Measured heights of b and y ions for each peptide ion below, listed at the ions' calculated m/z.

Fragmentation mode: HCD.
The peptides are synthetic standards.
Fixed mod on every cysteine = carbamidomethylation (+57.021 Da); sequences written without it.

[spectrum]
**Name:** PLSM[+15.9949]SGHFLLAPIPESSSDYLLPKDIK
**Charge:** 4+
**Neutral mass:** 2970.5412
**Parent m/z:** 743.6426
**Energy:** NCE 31
# Ion m/z  rel. int.  annotation
147.113  1158  y1
211.144  2210  b2
260.197  3369  y2
298.176  211  b3
363.666  1473  b7^2
375.224  526  y3
437.200  4946  b8^2
445.212  105  b4
493.742  5683  b9^2
531.279  526  y14^3
550.284  3894  b10^2
585.802  3051  b11^2
600.372  5366  y5
634.329  1578  b12^2
639.851  105  y11^2
683.367  737  y12^2
690.871  842  b13^2
713.456  1578  y6
726.324  1473  b7
739.397  421  b14^2
747.888  211  y13^2
796.414  9999  y14^2
826.540  842  y7
852.956  211  y15^2
873.392  737  b8
901.483  2210  y16^2
937.001  1263  y17^2
942.486  211  b26^3
986.476  1053  b9
989.603  632  y8
1099.560  1158  b10
1104.630  526  y9
1170.598  2420  b11
1191.662  316  y10
1278.694  526  y11
1365.726  632  y12
1380.734  632  b13
1591.821  842  y14

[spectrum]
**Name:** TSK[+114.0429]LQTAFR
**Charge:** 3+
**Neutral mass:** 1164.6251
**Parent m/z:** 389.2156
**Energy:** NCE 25
# Ion m/z  rel. int.  annotation
175.119  2099  y1
189.087  1500  b2
272.658  900  b4^2
322.187  3701  y2
393.224  4699  y3
431.225  1400  b3
489.280  1000  y7^2
494.272  9999  y4
496.264  500  b8^2
544.309  900  b4
622.331  2600  y5
735.415  1200  y6

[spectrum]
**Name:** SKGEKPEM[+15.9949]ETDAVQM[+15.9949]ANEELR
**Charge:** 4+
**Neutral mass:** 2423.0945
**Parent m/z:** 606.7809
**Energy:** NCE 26
# Ion m/z  rel. int.  annotation
175.119  500  y1
216.134  500  b2
288.203  700  y2
330.669  100  y5^2
366.188  100  y6^2
402.198  300  b4
417.246  700  y3
439.705  700  y7^2
440.531  200  b12^3
473.554  500  b13^3
503.735  1200  y8^2
516.240  400  b14^3
530.293  300  b5
546.288  1200  y4
565.252  2099  b15^3
567.261  200  b10^2
624.774  1800  b11^2
646.301  800  y11^2
660.293  9999  b12^2
669.959  200  b18^3
696.825  400  y12^2
709.827  4499  b13^2
731.368  3300  y6
773.856  1999  b14^2
847.374  300  b15^2
878.404  2199  y7
882.893  100  b16^2
1006.462  700  y8

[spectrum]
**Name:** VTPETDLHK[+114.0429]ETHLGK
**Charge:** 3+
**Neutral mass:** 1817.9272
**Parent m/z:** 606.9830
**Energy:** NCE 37
# Ion m/z  rel. int.  annotation
147.113  6601  y1
201.123  8398  b2
204.134  8100  y2
317.218  6498  y3
528.266  2500  b5
532.286  3200  y8^2
555.325  2900  y5
588.828  3200  y9^2
646.341  1999  y10^2
684.367  3200  y6
696.865  5000  y11^2
761.386  4499  y12^2
809.913  4099  y13^2
860.437  1800  y14^2
926.505  9999  y7
1063.564  4299  y8
1176.648  1800  y9

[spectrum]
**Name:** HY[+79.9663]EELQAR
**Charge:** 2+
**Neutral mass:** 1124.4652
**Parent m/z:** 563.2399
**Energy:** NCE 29
# Ion m/z  rel. int.  annotation
175.119  1899  y1
246.156  1000  y2
374.215  1100  y3
381.096  4199  b2
487.299  1400  y4
510.138  600  b3
616.341  800  y5
639.181  1500  b4
745.384  5400  y6
752.265  1100  b5
880.324  1100  b6
951.361  900  b7
988.414  9999  y7

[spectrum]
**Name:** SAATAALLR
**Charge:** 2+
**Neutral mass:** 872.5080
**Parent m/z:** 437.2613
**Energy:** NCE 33
# Ion m/z  rel. int.  annotation
159.076  8998  b2
175.119  2300  y1
230.114  1999  b3
272.184  100  y5^2
288.203  900  y2
322.708  100  y6^2
331.161  400  b4
401.287  1800  y3
402.198  100  b5
472.324  5698  y4
543.361  8100  y5
644.409  8300  y6
715.446  9999  y7
786.483  400  y8